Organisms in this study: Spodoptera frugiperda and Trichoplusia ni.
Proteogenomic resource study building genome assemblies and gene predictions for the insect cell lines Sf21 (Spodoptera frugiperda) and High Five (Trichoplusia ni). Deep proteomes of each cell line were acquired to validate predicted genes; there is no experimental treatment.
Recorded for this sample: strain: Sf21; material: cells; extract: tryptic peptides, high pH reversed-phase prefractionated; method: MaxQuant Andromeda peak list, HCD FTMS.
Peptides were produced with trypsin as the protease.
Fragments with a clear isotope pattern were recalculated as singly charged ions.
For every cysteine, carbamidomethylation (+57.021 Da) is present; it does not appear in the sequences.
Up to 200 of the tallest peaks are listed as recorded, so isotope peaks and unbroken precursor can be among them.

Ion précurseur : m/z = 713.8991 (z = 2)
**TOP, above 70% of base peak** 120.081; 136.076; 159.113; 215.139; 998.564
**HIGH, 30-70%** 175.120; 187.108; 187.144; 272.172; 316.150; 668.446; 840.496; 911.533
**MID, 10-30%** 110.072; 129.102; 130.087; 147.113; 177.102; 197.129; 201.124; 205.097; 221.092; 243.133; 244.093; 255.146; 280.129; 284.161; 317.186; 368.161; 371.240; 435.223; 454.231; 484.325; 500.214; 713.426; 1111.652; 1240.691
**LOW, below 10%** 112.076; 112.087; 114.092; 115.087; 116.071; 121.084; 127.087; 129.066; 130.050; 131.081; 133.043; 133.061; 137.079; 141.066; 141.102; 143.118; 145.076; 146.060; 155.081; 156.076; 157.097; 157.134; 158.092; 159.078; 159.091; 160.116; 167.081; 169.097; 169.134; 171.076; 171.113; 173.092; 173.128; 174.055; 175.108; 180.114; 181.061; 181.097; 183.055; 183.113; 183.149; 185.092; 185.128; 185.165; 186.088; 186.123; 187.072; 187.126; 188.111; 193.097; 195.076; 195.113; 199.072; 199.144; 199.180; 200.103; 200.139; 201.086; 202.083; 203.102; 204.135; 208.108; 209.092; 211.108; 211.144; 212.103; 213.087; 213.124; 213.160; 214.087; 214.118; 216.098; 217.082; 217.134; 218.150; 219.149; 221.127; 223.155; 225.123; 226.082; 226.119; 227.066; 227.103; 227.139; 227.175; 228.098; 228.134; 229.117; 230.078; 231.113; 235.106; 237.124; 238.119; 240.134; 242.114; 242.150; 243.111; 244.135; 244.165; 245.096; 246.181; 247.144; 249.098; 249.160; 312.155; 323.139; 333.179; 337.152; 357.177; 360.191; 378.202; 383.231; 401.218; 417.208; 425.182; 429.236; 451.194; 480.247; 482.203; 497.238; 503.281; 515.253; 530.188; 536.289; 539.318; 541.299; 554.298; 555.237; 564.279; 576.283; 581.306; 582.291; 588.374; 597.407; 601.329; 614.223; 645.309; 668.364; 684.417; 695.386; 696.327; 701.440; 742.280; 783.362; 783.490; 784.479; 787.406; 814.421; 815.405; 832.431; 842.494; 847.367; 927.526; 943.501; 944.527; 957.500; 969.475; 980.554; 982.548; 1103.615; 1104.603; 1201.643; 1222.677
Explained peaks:
y1	175.120
y2	272.172
y3	371.240
y4	484.325
y5	597.407
y6	668.446
y8	840.496
y9	911.533
y10	998.564
y11	1111.652
y12	1240.691
b2	187.108
b3	316.150
b4	429.236
y1-17	158.092
y2-17	255.146
y7-18^2	383.231
y10-18	980.554
y12-18	1222.677
b2-18	169.097
a2	159.113
int SAG	216.098
int AGD	244.093
int GDAL	357.177
imm(R-17)	112.087
a2 13C	160.116
b2 13C	188.111
int AGD 13C	245.096
Top candidate: SVELSAGDALLVPR
Estimated confidence: 99%
Modified residues: none
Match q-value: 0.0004
Observed mass: 1425.784 Da
Residues whose order the peaks leave open: S1-V2, G7-D8